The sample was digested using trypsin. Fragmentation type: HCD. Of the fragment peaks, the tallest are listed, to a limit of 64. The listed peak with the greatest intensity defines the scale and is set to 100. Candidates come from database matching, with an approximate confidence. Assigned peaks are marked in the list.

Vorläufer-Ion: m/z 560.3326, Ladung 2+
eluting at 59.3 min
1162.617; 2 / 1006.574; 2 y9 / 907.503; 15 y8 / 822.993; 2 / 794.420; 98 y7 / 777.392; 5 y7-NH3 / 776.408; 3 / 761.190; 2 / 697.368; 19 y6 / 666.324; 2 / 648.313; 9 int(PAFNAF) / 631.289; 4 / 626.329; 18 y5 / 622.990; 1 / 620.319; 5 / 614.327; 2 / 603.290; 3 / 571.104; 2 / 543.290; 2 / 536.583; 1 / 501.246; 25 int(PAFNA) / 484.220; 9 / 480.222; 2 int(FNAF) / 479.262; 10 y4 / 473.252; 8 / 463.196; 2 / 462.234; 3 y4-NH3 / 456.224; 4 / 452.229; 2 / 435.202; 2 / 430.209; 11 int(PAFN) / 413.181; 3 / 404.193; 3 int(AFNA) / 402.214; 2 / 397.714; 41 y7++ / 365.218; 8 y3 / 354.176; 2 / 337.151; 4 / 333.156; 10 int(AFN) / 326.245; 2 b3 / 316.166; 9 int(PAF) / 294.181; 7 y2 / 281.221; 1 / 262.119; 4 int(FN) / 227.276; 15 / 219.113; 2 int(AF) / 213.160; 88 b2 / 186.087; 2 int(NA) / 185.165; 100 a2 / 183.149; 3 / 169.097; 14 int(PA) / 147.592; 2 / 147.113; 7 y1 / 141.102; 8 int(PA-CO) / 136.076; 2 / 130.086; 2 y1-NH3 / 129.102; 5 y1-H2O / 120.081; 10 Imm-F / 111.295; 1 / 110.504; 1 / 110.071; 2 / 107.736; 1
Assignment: LVIPAFNAFK (low); alternatively LVLPAFNAFK (low)
Neutral mass: 1118.651 Da